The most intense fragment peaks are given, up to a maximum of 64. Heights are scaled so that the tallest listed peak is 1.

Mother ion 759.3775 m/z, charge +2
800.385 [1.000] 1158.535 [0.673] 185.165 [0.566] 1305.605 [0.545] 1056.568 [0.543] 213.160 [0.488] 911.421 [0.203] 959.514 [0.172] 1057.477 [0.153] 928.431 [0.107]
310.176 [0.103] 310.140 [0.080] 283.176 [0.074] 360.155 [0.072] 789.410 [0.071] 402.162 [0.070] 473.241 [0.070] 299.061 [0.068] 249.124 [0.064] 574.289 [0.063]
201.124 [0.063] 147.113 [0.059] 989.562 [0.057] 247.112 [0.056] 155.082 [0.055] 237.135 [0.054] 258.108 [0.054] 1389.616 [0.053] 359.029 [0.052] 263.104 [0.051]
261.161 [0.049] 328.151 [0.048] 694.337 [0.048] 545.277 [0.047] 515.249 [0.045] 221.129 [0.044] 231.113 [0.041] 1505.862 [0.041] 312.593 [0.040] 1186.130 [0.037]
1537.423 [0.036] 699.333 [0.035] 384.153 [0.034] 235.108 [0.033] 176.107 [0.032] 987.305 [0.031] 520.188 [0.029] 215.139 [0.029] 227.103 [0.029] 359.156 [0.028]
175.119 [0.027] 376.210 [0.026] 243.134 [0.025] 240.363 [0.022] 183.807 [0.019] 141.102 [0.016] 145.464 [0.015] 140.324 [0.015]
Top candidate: VLFTEQPETYYK (firm, 99%)
Mods: none; Elemental formula: C72H104N14O22; Calculated mass: 1516.7450 Da; Error: -3.0 ppm; Intensity explained: 65%; Source protein: Integrator complex subunit 1 (Ints1, Q6P4S8); Order not fixed by the main ion series: V1-L2, E5-Q6, P7-E8
Fragment ions:
800.385 [1.000](y6) 1158.535 [0.673](y9) 185.165 [0.566](a2) 1305.605 [0.545](y10) 1056.568 [0.543](none) 213.160 [0.488](b2) 911.421 [0.203](y7-NH3) 959.514 [0.172](none) 1057.477 [0.153](y8) 928.431 [0.107](none)
310.176 [0.103](y2) 310.140 [0.080](internal-PET-H2O) 283.176 [0.074](none) 360.155 [0.072](none) 789.410 [0.071](none) 402.162 [0.070](none) 473.241 [0.070](y3) 299.061 [0.068](none) 249.124 [0.064](internal-FT) 574.289 [0.063](y4)
201.124 [0.063](none) 147.113 [0.059](y1) 989.562 [0.057](none) 247.112 [0.056](none) 155.082 [0.055](none) 237.135 [0.054](none) 258.108 [0.054](internal-EQ) 1389.616 [0.053](none) 359.029 [0.052](none) 263.104 [0.051](none)
261.161 [0.049](internal-LF) 328.151 [0.048](internal-PET) 694.337 [0.048](none) 545.277 [0.047](none) 515.249 [0.045](none) 221.129 [0.044](internal-FT-CO) 231.113 [0.041](internal-FT-H2O) 1505.862 [0.041](none) 312.593 [0.040](none) 1186.130 [0.037](none)
1537.423 [0.036](none) 699.333 [0.035](none) 384.153 [0.034](none) 235.108 [0.033](none) 176.107 [0.032](none) 987.305 [0.031](none) 520.188 [0.029](none) 215.139 [0.029](none) 227.103 [0.029](internal-PE) 359.156 [0.028](internal-TEQ)
175.119 [0.027](none) 376.210 [0.026](none) 243.134 [0.025](none) 240.363 [0.022](none) 183.807 [0.019](none) 141.102 [0.016](none) 145.464 [0.015](none) 140.324 [0.015](none)

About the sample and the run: The sample was obtained from Mus musculus. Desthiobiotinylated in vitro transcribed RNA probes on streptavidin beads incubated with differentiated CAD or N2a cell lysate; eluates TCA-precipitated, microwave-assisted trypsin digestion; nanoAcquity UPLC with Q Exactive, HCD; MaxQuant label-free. Conditions of this sample: material: RNA pull-down eluate from differentiated neuronal cell lysate; extract: desthiobiotinylated RNA affinity purification. Enzymatic digestion was performed using trypsin. Spectra from Q Exactive HF. Peaks come from MaxQuant's processed lists, in which most multiply charged fragments are given as 1+.